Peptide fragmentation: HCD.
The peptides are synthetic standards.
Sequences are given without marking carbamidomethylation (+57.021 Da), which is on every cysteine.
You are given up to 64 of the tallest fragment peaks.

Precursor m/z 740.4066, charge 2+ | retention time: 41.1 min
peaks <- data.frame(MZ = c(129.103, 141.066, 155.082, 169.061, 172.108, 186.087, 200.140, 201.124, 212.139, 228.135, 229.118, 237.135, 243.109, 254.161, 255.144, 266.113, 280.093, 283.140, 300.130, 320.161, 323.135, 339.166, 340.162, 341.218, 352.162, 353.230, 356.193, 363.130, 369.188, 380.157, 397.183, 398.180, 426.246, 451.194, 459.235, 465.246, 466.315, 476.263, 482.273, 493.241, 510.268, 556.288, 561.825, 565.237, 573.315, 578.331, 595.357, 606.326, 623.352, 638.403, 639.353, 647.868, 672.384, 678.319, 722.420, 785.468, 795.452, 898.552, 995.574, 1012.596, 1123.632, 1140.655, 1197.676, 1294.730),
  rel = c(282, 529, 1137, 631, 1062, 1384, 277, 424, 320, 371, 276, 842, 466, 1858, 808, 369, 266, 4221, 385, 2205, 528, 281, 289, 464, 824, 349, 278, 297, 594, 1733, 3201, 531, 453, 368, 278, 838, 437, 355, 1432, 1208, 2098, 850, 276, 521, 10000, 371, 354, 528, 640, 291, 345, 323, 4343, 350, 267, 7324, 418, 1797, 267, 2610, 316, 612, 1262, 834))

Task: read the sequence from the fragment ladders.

The precursor ion at m/z 740.4066 carries charge 2+, so its neutral mass is 1478.799 Da.

In the y series, reading runs from the C-terminus and begins at water plus a proton (19.018):
y? 320.161: +301.143 = unidentified residues
y? 476.263: +156.102 = R
y? 573.315: +97.052 = P
y? 672.384: +99.069 = V
y? 785.468: +113.084 = L/I
y? 898.552: +113.084 = L/I
y? 1012.596: +114.044 = N
y? 1140.655: +128.059 = Q
y? 1197.676: +57.021 = G
y? 1294.730: +97.054 = P
From the last y ion to the intact peptide (MH+): 185.08 = a gap that fits A + N, or G + Q (order open)

The b ladder begins at 1.007 (a proton) and is read from the N-terminus:
b2 186.087: +185.080 = a gap that fits A + N, or G + Q (order open)
b3 283.140: +97.053 = P
b4 340.162: +57.022 = G

Together the steps give [185.080 Da]PGQNLLVPR[301.143 Da], with each open stretch written as its mass. I and L are not distinguished.

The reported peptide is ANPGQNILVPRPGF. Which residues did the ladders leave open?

The gap of 185.080 is AN, calculated 185.080.
The gap of 301.143 is PGF, calculated 301.143.
The peptide's calculated mass is 1478.799 Da.

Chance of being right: 99%
Assignments:
| m/z | ion |
|---|---|
| 155.082 | int. PG |
| 169.061 | b2-17 |
| 186.087 | b2 |
| 200.140 | int. NI-28 |
| 228.135 | int. NI |
| 243.109 | int. QN |
| 254.161 | int. PR |
| 255.144 | a3 |
| 266.113 | b3-17 |
| 283.140 | b3 |
| 300.130 | int. GQN |
| 320.161 | y3 |
| 323.135 | b4-17 |
| 340.162 | b4 |
| 341.218 | int. NIL |
| 353.230 | int. VPR |
| 356.193 | int. QNI |
| 397.183 | int. NPGQ |
| 451.194 | b5-17 |
| 459.235 | y4-17 |
| 466.315 | int. LVPR |
| 476.263 | y4 |
| 510.268 | int. PGQNI |
| 556.288 | y5-17 |
| 565.237 | b6-17 |
| 573.315 | y5 |
| 623.352 | int. PGQNIL |
| 639.353 | y12-17^2 |
| 647.868 | y12^2 |
| 672.384 | y6 |
| 678.319 | b7-17 |
| 785.468 | y7 |
| 898.552 | y8 |
| 995.574 | y9-17 |
| 1012.596 | y9 |
| 1123.632 | y10-17 |
| 1140.655 | y10 |
| 1197.676 | y11 |
| 1294.730 | y12 |